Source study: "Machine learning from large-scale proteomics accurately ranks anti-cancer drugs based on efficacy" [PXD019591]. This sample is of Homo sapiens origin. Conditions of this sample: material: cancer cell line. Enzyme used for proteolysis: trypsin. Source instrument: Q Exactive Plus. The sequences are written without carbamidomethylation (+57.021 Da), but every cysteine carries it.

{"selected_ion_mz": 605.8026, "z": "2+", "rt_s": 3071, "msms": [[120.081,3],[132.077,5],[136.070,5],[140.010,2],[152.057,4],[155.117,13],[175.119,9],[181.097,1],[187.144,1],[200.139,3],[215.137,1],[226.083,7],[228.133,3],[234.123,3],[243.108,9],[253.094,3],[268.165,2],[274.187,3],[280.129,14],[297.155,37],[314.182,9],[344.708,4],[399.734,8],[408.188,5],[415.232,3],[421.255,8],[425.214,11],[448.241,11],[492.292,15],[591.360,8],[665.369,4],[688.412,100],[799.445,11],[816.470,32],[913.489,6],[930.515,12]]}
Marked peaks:
y1 +R	175.12
y2 +V	274.19
y3 +F	421.26
y4 +A	492.29
y5 +V	591.36
y6 +P	688.41
y6^2	344.71
y7 +Q	816.47
y8 +N	930.52
y7-NH3	799.45
y8-NH3	913.49
b3-H3PO4	297.16
b4-H3PO4	425.21
a1	140.01
a2	253.09
int. IN-CO	200.14
int. IN	228.13
int. NQ	243.11
int. PVA	268.17
int. PVAF	415.23
imm. F	120.08
Suggested sequence: S[Phospho]INQPVAFVR
ID confidence: 0.99
Modified residues: phosphorylation on S1
Chemical formula: C51H84N15O17P
Monoisotopic mass: 1209.5907 Da
Error: -0.1 ppm
Backbone bonds with an ion: 8 of 9
Protein match: SRA stem-loop-interacting RNA-binding protein, mitochondrial (SLIRP, Q9GZT3)
Observed mass: 1209.591 Da